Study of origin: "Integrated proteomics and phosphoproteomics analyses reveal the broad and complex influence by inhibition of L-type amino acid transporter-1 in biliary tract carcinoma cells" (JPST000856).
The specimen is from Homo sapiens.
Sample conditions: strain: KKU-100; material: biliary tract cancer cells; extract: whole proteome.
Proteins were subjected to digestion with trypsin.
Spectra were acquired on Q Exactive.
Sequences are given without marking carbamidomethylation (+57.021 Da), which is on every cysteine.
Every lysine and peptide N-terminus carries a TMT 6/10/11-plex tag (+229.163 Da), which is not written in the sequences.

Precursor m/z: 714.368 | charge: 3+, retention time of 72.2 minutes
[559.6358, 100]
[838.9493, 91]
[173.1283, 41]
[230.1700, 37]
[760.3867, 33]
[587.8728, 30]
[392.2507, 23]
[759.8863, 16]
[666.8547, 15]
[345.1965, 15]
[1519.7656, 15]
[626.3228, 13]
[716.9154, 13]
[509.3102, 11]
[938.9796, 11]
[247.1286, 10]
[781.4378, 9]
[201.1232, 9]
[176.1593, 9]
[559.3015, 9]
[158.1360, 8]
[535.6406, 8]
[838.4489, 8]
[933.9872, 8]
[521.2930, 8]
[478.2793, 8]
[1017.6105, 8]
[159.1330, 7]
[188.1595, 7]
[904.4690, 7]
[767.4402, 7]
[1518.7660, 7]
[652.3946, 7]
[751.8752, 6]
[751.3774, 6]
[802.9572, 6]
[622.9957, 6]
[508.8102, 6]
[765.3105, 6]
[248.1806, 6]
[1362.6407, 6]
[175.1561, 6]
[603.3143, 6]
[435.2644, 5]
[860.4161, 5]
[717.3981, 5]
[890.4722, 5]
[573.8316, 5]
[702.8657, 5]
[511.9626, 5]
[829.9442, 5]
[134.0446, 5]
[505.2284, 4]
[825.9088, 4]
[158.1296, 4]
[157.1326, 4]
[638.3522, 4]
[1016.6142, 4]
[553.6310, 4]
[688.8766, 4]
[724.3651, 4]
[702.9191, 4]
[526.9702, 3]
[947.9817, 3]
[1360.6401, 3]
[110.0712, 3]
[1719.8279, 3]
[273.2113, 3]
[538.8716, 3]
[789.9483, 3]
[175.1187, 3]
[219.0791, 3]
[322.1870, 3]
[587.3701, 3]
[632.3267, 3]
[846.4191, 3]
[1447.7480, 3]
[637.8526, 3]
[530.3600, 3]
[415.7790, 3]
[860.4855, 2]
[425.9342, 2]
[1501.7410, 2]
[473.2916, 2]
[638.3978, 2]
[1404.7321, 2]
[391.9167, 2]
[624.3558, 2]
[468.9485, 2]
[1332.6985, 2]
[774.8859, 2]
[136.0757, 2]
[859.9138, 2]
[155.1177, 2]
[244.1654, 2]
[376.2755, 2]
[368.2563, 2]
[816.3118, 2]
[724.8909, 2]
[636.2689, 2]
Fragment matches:
mz,ion
134.0446,y1
247.1286,y2
345.1965,b1
530.3600,b3²⁺
587.8728,b4²⁺
652.3946,b5²⁺
716.9154,b6²⁺
781.4378,b7²⁺
838.9493,b8²⁺
904.4690,b9²⁺
947.9817,b10²⁺
829.9442,b8-H2O²⁺
938.9796,b10-H2O²⁺
230.1700,tag ion
Likeliest peptide: DKKDEEEDMSLD
P(correct): 99%
Mods: only the fixed ones; Share of listed intensity explained: 29%; Bond coverage: 10 of 11; Taxon: Homo sapiens; Order not fixed by the main ion series: none